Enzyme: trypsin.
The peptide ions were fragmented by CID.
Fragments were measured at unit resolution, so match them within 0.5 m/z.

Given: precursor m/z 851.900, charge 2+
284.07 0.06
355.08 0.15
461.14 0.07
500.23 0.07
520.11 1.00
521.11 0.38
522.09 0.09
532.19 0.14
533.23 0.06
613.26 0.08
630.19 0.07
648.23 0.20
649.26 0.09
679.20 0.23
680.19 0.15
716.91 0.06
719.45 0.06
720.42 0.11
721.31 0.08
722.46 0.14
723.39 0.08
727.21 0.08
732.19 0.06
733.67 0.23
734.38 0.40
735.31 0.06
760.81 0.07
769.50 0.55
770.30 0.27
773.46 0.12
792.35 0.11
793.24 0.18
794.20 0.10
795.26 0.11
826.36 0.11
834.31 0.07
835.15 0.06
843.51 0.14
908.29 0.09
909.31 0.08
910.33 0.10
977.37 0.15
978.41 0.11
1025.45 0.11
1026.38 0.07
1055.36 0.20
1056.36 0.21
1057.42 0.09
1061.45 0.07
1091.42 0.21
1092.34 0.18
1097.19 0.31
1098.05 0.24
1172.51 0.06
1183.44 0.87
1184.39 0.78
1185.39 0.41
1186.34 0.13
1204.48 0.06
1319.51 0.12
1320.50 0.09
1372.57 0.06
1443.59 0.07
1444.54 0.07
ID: VC[+57.0215]PSHVLDFQPGEAF, near certain
Backbone bonds with an ion: 7 of 14; Observed mass: 1701.785 Da
What each peak is: 520.11 [y5], 521.11 [y5 iso1], 648.23 [y6], 649.26 [y6 iso1], 680.19 [b6], 722.46 [y13²⁺], 769.50 [b14²⁺], 793.24 [b7], 794.20 [b7 iso1], 795.26 [y7], 908.29 [b8], 910.33 [y8], 1055.36 [b9], 1183.44 [b10], 1184.39 [b10 iso1], 1319.51 [b12-H2O], 1443.59 [y13], 1444.54 [y13 iso1]